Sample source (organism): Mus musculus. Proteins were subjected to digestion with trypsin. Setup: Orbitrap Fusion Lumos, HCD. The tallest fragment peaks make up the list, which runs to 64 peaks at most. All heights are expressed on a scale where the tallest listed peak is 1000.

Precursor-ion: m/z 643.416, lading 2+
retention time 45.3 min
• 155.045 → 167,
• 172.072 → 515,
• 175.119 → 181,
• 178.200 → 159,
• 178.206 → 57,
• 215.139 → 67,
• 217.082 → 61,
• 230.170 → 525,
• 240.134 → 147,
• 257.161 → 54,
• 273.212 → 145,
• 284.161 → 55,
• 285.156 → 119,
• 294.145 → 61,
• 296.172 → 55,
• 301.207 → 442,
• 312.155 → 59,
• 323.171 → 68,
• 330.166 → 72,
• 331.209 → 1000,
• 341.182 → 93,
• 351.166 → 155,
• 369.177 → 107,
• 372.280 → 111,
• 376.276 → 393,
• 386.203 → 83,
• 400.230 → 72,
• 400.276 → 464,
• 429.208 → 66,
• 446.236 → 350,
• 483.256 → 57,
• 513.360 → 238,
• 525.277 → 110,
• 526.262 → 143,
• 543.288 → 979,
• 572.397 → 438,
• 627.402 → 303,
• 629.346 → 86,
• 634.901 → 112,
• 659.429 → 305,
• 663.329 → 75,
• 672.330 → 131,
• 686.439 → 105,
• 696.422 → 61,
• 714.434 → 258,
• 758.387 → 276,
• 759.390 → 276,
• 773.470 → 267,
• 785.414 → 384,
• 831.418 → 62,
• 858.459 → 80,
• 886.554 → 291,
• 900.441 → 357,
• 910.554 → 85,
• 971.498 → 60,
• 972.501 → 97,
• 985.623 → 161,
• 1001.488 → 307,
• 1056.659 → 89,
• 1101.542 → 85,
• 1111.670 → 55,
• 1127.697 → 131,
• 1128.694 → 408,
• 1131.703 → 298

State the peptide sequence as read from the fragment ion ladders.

The precursor sits at m/z 643.416 with charge 2+, so the neutral mass is 1284.817 Da.

y ions, from the C-terminus, starting at water plus a proton (19.018):
y1 376.276: +357.258 = K(+229.16)
y3 572.397: +196.121 = possibly P + V (order not shown)
y4 659.429: +87.032 = S
y5 773.470: +114.041 = N
y6 886.554: +113.084 = L/I
y7 985.623: +99.069 = V
Going from the last y ion to the whole peptide (MH+): 300.20 = A with the terminal +229.16

b ions, from the N-terminus, starting at a proton (1.007):
b1 301.207: +300.200 = A with the terminal +229.16
b2 400.276: +99.069 = V
b3 513.360: +113.084 = L/I
b4 627.402: +114.042 = N
b5 714.434: +87.032 = S
b7 910.554: +196.120 = possibly P + V (order not shown)
What is left from the last b ion to MH+ less water: 357.26 = K(+229.16)

Combined: [+229.1629]-AVLNS[196.120]K[+229.1629]. These steps give only the mass of each gap. Any L could be I.

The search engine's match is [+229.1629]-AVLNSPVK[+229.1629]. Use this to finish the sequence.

PV accounts for the 196.120 gap (calc. 196.121).
Its calculated mass is 1284.817 Da, and the precursor gives 1284.817.

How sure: 99%
Annotation:
m/z 230.170: tag ion
m/z 400.276: b2
m/z 301.207: b1
m/z 572.397: y3
m/z 376.276: y1
m/z 659.429: y4
m/z 627.402: b4
m/z 886.554: y6
m/z 773.470: y5
m/z 714.434: b5
m/z 513.360: b3
m/z 985.623: y7
m/z 273.212: a1
m/z 634.901: parent-17^2
m/z 372.280: a2
m/z 686.439: a5
m/z 910.554: b7
m/z 696.422: b5-18
m/z 284.161: int(SPV)